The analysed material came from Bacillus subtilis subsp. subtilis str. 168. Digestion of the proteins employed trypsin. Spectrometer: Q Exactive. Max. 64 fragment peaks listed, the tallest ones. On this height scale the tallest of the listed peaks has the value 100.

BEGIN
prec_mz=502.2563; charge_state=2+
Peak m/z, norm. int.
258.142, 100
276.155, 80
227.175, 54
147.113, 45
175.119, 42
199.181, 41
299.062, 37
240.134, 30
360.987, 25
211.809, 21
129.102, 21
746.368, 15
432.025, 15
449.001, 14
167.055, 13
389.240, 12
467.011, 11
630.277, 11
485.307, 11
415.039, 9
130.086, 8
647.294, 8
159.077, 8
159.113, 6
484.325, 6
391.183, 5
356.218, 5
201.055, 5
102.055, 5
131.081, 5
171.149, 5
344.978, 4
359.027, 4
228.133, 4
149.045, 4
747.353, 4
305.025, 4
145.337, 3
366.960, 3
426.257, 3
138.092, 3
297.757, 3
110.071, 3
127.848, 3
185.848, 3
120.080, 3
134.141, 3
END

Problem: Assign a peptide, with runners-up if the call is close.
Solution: ASVVQQDEK
Confidence in the match: 99%

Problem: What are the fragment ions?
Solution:
258.142  b3
276.155  y2
147.113  y1
240.134  b3-H2O
129.102  y1-H2O
746.368  y6
630.277  y5-NH3
130.086  y1-NH3
647.294  y5
159.077  b2
391.183  y3
102.055  Imm-E
131.081  a2
228.133  internal VQ

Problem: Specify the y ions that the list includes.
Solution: y1, y2, y3, y5 and y6.

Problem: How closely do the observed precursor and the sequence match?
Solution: Expected m/z 502.2564; deviation -0.1 ppm.